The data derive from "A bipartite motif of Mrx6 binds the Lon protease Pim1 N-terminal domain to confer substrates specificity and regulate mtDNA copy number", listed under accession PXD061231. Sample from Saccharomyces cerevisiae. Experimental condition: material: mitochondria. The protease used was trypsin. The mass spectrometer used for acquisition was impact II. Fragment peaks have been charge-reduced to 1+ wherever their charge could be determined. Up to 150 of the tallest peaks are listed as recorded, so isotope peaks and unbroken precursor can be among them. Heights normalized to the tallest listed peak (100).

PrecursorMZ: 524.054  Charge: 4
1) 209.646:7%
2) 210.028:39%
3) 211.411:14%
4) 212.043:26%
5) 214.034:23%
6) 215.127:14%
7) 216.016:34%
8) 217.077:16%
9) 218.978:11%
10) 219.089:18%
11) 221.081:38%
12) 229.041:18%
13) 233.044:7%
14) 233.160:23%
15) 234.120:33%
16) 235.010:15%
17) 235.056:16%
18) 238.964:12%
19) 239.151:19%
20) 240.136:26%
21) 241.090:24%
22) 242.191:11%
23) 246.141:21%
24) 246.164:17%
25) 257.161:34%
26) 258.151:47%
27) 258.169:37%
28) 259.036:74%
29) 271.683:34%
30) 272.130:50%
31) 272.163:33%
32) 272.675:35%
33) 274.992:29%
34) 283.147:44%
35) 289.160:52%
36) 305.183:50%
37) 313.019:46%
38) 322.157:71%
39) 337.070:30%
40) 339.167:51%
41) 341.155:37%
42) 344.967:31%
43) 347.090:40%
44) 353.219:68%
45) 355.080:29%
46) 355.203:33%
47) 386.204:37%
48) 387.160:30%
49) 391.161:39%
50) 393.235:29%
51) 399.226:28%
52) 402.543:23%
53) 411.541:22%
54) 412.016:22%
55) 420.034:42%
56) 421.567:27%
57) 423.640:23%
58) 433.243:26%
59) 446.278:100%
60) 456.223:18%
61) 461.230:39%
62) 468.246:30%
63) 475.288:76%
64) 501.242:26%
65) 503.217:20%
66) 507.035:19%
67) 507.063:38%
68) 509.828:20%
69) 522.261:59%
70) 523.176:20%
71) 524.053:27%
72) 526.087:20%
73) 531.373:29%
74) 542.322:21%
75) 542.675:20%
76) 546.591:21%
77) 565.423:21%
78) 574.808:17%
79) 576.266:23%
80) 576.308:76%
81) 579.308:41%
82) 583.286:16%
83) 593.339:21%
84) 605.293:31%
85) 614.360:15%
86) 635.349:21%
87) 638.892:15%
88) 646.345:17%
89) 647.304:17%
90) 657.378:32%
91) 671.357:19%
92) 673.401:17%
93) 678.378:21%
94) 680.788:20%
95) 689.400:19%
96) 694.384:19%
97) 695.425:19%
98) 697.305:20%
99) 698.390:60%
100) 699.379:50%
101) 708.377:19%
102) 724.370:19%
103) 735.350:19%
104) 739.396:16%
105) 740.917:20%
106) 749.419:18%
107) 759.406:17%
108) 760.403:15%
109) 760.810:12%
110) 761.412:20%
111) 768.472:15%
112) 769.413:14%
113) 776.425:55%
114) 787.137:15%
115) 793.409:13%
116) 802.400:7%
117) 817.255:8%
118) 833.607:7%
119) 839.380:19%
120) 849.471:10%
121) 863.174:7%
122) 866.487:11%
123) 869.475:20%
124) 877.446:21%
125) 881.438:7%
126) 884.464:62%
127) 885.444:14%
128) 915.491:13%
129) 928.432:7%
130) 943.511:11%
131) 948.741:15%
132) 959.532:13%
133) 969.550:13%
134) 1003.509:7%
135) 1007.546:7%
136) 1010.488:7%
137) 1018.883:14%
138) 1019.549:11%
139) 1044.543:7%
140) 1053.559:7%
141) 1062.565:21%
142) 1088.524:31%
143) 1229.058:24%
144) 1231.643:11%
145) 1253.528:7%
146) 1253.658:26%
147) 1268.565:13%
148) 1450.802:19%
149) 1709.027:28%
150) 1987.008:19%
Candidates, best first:
  AVKFPAPILHGLC[+57.0215]TLGISAK (confidence 90%)
Mods: carbamidomethylation on C13 | Calculated monoisotopic mass: 2092.1867 Da | Share of listed intensity explained: 11% | Bonds covered: 8 of 19 | Neutral mass: 2092.187 Da
Explained peaks: y3 = 305.183, y5 = 475.288, y10 = 1019.549, y11+++ = 386.204, y12++ = 635.349, b4 = 446.278, b5++ = 272.163, b6 = 614.360, b4-NH3++ = 215.127, b7-NH3 = 694.384, precursor++++ = 524.053